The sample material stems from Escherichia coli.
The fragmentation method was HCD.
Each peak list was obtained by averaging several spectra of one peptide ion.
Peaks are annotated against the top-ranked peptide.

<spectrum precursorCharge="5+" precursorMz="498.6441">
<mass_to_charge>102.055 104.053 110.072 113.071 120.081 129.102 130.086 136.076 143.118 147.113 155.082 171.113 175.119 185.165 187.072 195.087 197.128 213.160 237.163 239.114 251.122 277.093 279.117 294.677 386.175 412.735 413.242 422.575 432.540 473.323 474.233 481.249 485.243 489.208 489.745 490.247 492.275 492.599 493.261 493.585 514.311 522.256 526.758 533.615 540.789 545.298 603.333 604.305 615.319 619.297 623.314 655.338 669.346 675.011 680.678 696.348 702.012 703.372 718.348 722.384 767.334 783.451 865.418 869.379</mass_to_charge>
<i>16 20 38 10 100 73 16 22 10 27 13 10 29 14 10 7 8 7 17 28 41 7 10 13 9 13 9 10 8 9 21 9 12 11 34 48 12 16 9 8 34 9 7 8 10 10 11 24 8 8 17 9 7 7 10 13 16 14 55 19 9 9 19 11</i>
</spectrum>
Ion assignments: 102.055 imm. E, 104.053 imm. M, 110.072 imm. H, 120.081 imm. F, 175.119 y1, 237.163 y4^2, 294.677 y5^2, 473.323 y4, 474.233 y8^2, 702.012 y19^3, 703.372 y6
Ranked matches: {"FTHPGTGEVM(+15.99)RIEAPM(+15.99)DDGLKR": "good, 90%"}
Modified residues: oxidation on M10 and oxidation on M16 | Molecular formula: C105H169N31O35S2 | Monoisotopic mass: 2488.1839 Da | Intensity explained: 26% | Stretches of unproven order: F1-H3, P4-A14, P15-M16, G19-K21